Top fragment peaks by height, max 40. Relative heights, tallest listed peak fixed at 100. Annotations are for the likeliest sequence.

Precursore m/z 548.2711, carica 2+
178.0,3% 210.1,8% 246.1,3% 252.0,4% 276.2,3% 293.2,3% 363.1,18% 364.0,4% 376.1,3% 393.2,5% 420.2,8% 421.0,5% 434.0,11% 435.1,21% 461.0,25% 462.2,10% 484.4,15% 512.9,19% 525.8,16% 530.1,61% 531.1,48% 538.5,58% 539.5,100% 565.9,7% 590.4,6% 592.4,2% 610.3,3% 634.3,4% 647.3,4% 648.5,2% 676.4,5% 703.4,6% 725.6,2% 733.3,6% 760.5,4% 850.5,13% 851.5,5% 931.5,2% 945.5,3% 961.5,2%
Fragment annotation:
m/z 276.2: y2
m/z 363.1: y3
m/z 590.4: y5
m/z 703.4: y6
m/z 850.5: y7
m/z 246.1: b2
m/z 393.2: b3
m/z 634.3: b5
m/z 733.3: b6
m/z 931.5: b8-H2O
m/z 539.5: parent-H2O²⁺
m/z 364.0: y3 13C
m/z 851.5: y7 13C
Suggested sequence: [+57.0215]-STM[+15.9949]LQVSEK 65%
Neutral mass: 1094.528 Da

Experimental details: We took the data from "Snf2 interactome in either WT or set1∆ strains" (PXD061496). Biological source: Saccharomyces cerevisiae. Sample conditions: material: Snf2-GFP affinity purification; extract: GFP nanobody pull-down, in-gel trypsin digest. Enzyme used for proteolysis: trypsin. MS/MS acquired on Orbitrap Fusion. The fragment scans are low resolution (about ±0.5 m/z).